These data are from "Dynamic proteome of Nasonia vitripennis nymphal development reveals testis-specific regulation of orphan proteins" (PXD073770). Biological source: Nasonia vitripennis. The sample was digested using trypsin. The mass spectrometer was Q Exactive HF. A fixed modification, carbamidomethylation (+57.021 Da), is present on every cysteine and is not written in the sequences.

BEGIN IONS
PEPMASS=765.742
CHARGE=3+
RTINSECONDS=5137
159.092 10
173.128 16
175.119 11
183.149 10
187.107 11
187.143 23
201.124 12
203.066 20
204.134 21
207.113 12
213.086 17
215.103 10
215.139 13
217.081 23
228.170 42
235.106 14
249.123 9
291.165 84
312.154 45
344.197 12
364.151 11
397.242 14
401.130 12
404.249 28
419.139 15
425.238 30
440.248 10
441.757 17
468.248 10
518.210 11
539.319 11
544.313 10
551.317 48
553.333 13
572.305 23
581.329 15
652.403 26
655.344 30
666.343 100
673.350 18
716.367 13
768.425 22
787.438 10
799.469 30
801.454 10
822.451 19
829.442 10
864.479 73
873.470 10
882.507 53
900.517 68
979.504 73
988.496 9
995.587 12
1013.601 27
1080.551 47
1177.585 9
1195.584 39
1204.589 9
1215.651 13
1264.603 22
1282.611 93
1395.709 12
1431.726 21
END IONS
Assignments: 204.134 (y2), 291.165 (y3), 404.249 (y4), 551.317 (y5), 666.343 (y6), 864.479 (y8), 979.504 (y9), 1080.551 (y10), 1195.584 (y11), 1282.611 (y12), 228.170 (b2), 440.248 (b4), 539.319 (b5), 652.403 (b6), 799.469 (b7), 900.517 (b8), 1013.601 (b9), 1215.651 (b11), 1431.726 (b13), 716.367 (b13 2+), 187.107 (y2-NH3), 1264.603 (y12-H2O), 882.507 (b8-H2O), 441.757 (b8-H2O 2+), 995.587 (b9-H2O), 173.128 (int(IS-CO)), 187.143 (int(TI-CO)), 201.124 (int(IS)), 203.066 (int(SD)), 213.086 (int(PD)), 215.103 (int(DV)), 215.139 (int(TI)), 217.081 (int(DT)), 249.123 (int(FT)), 312.154 (int(PDV)), 419.139 (int(SDTD)), 425.238 (int(PDVI)), 572.305 (int(PDVIF)), 673.350 (int(PDVIFT))
Peptide candidates:
1. VKPDVIFTISDTDVVDFISGK (confident)
Mods: none
Chemical formula: C105H167N23O34
Monoisotopic mass: 2294.2046 Da
Protein: Sterol carrier protein 2 (A0A7M7G887)